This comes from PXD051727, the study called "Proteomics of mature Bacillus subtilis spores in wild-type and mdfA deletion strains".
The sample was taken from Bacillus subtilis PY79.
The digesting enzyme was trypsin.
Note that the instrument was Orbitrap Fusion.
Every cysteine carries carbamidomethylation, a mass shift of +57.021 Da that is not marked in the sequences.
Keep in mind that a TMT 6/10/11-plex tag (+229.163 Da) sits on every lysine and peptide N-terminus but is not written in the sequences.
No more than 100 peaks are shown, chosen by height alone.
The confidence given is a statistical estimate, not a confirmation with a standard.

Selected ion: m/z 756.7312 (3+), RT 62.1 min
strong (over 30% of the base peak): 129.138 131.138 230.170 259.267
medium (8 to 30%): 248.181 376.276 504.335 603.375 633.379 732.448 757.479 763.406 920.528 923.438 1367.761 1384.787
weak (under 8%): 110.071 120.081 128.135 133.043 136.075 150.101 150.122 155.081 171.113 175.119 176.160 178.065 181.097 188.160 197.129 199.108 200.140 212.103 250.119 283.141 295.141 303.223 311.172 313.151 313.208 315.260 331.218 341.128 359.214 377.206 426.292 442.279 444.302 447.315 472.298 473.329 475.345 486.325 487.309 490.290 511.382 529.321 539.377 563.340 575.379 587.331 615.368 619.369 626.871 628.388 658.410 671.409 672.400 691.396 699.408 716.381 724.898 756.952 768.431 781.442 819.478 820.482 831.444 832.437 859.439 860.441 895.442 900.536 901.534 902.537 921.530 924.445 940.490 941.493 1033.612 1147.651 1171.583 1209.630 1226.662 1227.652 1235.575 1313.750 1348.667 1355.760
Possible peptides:
1. M(+15.99)LICCPTNITSVEQK (0.99)
Modifications: oxidation on M1; Molecular formula: C90[13C]8H168N22[15N]2O30S3; Monoisotopic mass: 2267.1729 Da; Precursor error: -0.5 ppm; Intensity explained: 51%; Protein match: Cell shape-determining protein Mbl (mbl, P39751)
Marked peaks: 131.138: tag reporter, 129.138: tag reporter, 230.170: cleaved tag, 376.276: y1, 603.375: b3, 923.438: b5, 633.379: y3, 763.406: b4, 920.528: y6, 504.335: y2, 732.448: y4, 859.439: b5-64, 490.290: b2, 819.478: y5, 699.408: b4-64, 539.377: b3-64, 575.379: a3, 1171.583: b8-64, 487.309: y2-17, 895.442: a5, 133.043: imm(C(cam)), 426.292: b2-64, 313.151: internal-PTN, 377.206: b1, 295.141: internal-PTN-18, 615.368: y3-18, 1235.575: b8, 924.445: b5 isotope, 1348.667: b9, 860.441: b5-64 isotope, 921.530: y6 isotope, 820.482: y5 isotope, 1033.612: y7, 486.325: y2-18, 1147.651: y8, 128.135: tag reporter